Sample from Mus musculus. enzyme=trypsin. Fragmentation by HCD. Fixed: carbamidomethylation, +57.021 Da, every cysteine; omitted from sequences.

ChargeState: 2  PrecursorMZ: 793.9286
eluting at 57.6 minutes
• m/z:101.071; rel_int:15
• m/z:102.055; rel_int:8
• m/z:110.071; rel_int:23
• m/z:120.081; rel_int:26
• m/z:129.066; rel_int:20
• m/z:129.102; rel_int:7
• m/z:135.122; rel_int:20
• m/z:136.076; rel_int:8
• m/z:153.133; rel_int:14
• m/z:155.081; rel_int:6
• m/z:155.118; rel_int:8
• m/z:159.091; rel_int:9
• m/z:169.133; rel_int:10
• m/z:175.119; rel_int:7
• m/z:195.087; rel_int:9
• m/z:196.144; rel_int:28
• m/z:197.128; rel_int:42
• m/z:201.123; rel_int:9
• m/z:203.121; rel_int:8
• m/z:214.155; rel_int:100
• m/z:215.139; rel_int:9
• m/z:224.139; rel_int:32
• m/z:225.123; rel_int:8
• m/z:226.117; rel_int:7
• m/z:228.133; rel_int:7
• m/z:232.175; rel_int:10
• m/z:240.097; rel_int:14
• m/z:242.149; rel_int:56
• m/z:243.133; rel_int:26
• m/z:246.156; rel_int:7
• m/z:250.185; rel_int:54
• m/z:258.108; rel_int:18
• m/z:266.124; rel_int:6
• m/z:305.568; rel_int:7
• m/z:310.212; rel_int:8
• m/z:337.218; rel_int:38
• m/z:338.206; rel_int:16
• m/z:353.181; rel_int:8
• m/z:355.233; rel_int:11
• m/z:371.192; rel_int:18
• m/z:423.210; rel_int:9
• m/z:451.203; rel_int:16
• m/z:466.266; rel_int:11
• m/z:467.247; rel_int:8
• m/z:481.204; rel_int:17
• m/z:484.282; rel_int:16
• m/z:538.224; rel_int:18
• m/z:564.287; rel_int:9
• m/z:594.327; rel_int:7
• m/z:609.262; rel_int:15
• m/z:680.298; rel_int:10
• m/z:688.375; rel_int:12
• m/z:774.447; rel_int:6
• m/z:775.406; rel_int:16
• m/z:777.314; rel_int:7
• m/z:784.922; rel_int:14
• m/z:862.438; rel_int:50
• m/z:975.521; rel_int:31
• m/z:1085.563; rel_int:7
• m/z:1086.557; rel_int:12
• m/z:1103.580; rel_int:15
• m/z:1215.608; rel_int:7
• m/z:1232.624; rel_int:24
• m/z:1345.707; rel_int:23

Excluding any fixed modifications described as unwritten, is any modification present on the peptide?
Yes. To report: a heavy SILAC label on K14.

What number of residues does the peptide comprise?
Peptide length = 14 residues.

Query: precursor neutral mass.
1585.843 Da, calculated as (m/z − 1.00728) × 2.

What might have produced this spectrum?
1) QIIEQLSSGFFSPK[+6.0201] (confidence 0.99)

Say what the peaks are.
| m/z | ion |
|---|---|
| 101.07 | a1 |
| 102.06 | Imm-E |
| 120.08 | Imm-F |
| 135.12 | y1-H2O |
| 153.13 | y1 |
| 201.12 | LS internal |
| 214.16 | a2 |
| 215.14 | IE-CO internal |
| 224.14 | b2-H2O |
| 225.12 | b2-NH3 |
| 232.18 | y2-H2O |
| 240.10 | EQ-H2O internal |
| 242.15 | b2 |
| 243.13 | IE internal |
| 250.19 | y2 |
| 258.11 | EQ internal |
| 337.22 | y3 |
| 338.21 | b3-NH3 |
| 353.18 | IEQ-H2O internal |
| 355.23 | b3 |
| 371.19 | IEQ internal |
| 423.21 | y8-NH3²⁺ |
| 466.27 | b4-H2O |
| 467.25 | b4-NH3 |
| 594.33 | b5-H2O |
| 688.38 | y6 |
| 775.41 | y7 |
| 784.92 | parent-H2O²⁺ |
| 862.44 | y8 |
| 975.52 | y9 |
| 1085.56 | b10-H2O |
| 1103.58 | b10 |
| 1232.62 | y11 |
| 1345.71 | y12 |

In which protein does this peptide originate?
Glycogen phosphorylase, muscle form (Pygm, Q9WUB3), residues 741 to 754; it is shared, with other genes numbering 1.

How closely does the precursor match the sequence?
Theoretical m/z 793.9296; mass error -1.3 ppm.